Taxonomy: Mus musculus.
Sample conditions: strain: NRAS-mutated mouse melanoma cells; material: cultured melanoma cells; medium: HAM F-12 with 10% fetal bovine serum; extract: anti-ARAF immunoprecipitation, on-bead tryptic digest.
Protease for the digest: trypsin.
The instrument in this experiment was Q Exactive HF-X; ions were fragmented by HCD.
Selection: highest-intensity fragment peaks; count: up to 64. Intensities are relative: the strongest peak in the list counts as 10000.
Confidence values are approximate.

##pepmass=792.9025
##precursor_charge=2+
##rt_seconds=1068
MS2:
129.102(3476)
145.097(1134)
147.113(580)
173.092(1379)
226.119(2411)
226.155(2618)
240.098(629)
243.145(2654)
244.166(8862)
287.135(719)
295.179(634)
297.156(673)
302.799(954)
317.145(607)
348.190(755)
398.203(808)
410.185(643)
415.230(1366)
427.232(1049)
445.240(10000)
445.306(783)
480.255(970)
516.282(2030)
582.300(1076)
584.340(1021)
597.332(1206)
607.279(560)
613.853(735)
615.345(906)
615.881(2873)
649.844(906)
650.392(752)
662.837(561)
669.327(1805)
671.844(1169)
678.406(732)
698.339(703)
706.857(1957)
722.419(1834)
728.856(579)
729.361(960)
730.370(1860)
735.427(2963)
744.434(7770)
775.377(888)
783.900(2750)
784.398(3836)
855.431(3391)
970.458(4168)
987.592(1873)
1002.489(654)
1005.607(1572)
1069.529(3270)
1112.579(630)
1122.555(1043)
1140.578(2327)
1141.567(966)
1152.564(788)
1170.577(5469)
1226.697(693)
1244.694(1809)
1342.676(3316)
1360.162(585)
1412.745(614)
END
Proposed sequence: TANKTVN(+0.98)SVSHPGSGK, 0.99
Chemical formula: C65H109N21O25; Calculated monoisotopic mass: 1583.7903 Da; Mass error: +0.1 ppm; Bonds covered: 11 of 15; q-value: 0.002; From protein: Treacle protein (Tcof1, O08784); Measured neutral mass: 1583.790 Da
Fragment ions:
445.24: y5
1170.58: y12
970.46: y10
784.40: prec-NH3^2
129.10: y1-H2O
855.43: y9
1069.53: y11
783.90: prec-H2O^2
243.15: int. NK
516.28: b5
706.86: y14^2
730.37: b7
669.33: y7
173.09: b2
415.23: b4
597.33: b6-H2O
145.10: a2
582.30: y6
427.23: y5-H2O
1122.56: b11-H2O
615.35: b6
649.84: y13^2
398.20: b4-NH3
1152.56: y12-H2O
348.19: y4
287.14: b3
698.34: y14-NH3^2
147.11: y1